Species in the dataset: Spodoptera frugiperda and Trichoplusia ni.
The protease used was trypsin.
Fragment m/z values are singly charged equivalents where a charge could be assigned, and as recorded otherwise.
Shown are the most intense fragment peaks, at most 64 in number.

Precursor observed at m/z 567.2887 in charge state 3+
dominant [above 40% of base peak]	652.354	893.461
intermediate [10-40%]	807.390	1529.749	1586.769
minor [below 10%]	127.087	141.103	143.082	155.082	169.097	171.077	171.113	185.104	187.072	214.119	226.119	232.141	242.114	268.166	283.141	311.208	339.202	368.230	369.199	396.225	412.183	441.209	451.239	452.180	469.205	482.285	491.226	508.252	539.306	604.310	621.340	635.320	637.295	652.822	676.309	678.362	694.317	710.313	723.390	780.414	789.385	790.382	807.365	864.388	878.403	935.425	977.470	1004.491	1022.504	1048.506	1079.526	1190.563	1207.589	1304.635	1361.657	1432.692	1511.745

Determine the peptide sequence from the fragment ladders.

Precursor m/z 567.2887, charge 3+, neutral mass 1698.844 Da.

y ladder (C-terminus first), start = water + proton (19.018):
y2 232.141: +213.123 = tentatively G + R, or N + V, order unknown
y3 369.199: +137.058 = H
y4 482.285: +113.086 = L/I
y5 539.306: +57.021 = G
y6 652.354: +113.048 = P(+15.99)
y7 723.390: +71.036 = A
y8 780.414: +57.024 = G
y9 893.461: +113.047 = P(+15.99)
y10 1022.504: +129.043 = E
y11 1079.526: +57.022 = G
y12 1207.589: +128.063 = Q
y13 1304.635: +97.046 = P
y14 1361.657: +57.022 = G
y15 1432.692: +71.035 = A
y16 1529.749: +97.057 = P
y17 1586.769: +57.020 = G
Last y ion to whole peptide (MH+): 113.08 = L/I

b ions in order from the N-terminus, measured from a proton (1.007):
b2 171.113: +170.106 = tentatively A + V, or G + L/I, order unknown
b3 268.166: +97.053 = P
b4 339.202: +71.036 = A
b5 396.225: +57.023 = G
b7 621.340: +225.115 = tentatively P + Q, order unknown
b8 678.362: +57.022 = G
b ion 977.470: +299.108 = an unread stretch
b ion 1048.506: +71.036 = A

Putting the steps together: LGPAGPQGEP[Oxidation]GAP[Oxidation]GLH[213.123 Da]. This is not a full sequence. Read L as L or I.

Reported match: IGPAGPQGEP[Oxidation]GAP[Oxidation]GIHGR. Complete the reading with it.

213.123: GR, 213.123 by calculation
Total: 1698.844 Da calculated, 1698.844 Da from the precursor.

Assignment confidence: good, 90%
Peak annotations:
232.141 → y2
369.199 → y3
185.104 → y3++
482.285 → y4
539.306 → y5
652.354 → y6
723.390 → y7
780.414 → y8
893.461 → y9
1022.504 → y10
1079.526 → y11
1207.589 → y12
1304.635 → y13
652.822 → y13++
1361.657 → y14
1432.692 → y15
1529.749 → y16
1586.769 → y17
171.113 → b2
268.166 → b3
339.202 → b4
396.225 → b5
621.340 → b7
678.362 → b8
977.470 → b11
1048.506 → b12
1004.491 → y10-H2O
1190.563 → y12-NH3
1511.745 → y16-H2O
604.310 → b7-NH3
789.385 → b9-H2O
311.208 → a4
368.230 → a5
127.087 → int(GP-CO)
141.103 → int(PA-CO)
143.082 → int(P[Oxidation]G-CO)
155.082 → int(GP)
169.097 → int(PA)
171.077 → int(P[Oxidation]G)
187.072 → int(GE)
226.119 → int(PQ)
242.114 → int(P[Oxidation]GA)
283.141 → int(GPQ)
412.183 → int(PQGE)
508.252 → int(PAGPQG)